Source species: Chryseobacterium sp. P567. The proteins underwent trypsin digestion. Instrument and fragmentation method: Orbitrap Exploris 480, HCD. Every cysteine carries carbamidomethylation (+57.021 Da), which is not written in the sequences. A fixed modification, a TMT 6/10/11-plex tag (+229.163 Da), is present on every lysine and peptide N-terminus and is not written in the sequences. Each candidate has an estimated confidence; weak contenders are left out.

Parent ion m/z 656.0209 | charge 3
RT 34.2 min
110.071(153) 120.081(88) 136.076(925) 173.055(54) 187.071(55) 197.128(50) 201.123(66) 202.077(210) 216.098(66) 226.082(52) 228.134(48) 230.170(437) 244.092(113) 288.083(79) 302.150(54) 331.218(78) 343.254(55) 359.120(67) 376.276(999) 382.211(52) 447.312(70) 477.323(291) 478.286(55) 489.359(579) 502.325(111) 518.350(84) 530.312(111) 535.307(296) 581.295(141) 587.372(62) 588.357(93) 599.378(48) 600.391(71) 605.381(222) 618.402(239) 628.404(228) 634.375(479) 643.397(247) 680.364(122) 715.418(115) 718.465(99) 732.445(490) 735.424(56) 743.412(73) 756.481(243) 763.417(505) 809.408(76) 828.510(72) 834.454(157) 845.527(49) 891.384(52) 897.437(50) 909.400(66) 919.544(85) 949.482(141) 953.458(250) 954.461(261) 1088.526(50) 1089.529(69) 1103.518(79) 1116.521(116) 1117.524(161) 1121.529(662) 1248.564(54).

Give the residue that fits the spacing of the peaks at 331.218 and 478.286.
Gap 147.068: phenylalanine (F), residue mass 147.068.

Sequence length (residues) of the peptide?
It has 14 residues.

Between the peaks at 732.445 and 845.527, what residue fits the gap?
Observed difference: 113.082. Matching residue: leucine or isoleucine (L/I). Residue mass: 113.084.

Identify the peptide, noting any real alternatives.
{"TFGVEADGDINELK": "99%"}

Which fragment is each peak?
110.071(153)[?] 120.081(88)[imm(F)] 136.076(925)[?] 173.055(54)[int. DG] 187.071(55)[int. AD] 197.128(50)[?] 201.123(66)[?] 202.077(210)[?] 216.098(66)[int. NE-CO] 226.082(52)[int. NE-H2O] 228.134(48)[int. IN] 230.170(437)[tag ion] 244.092(113)[int. NE] 288.083(79)[int. DGD] 302.150(54)[?] 331.218(78)[b(1)] 343.254(55)[?] 359.120(67)[int. ADGD] 376.276(999)[y(1)] 382.211(52)[?] 447.312(70)[?] 477.323(291)[?] 478.286(55)[b(2)] 489.359(579)[y(2)] 502.325(111)[?] 518.350(84)[?] 530.312(111)[?] 535.307(296)[b(3)] 581.295(141)[?] 587.372(62)[?] 588.357(93)[?] 599.378(48)[?] 600.391(71)[y(3)-H2O] 605.381(222)[?] 618.402(239)[y(3)] 628.404(228)[?] 634.375(479)[b(4)] 643.397(247)[?] 680.364(122)[?] 715.418(115)[y(4)-NH3] 718.465(99)[?] 732.445(490)[y(4)] 735.424(56)[a(5)] 743.412(73)[?] 756.481(243)[?] 763.417(505)[b(5)] 809.408(76)[?] 828.510(72)[y(5)-NH3] 834.454(157)[b(6)] 845.527(49)[y(5)] 891.384(52)[?] 897.437(50)[?] 909.400(66)[?] 919.544(85)[?] 949.482(141)[b(7)] 953.458(250)[?] 954.461(261)[?] 1088.526(50)[?] 1089.529(69)[?] 1103.518(79)[b(9)-H2O] 1116.521(116)[?] 1117.524(161)[?] 1121.529(662)[b(9)] 1248.564(54)[?].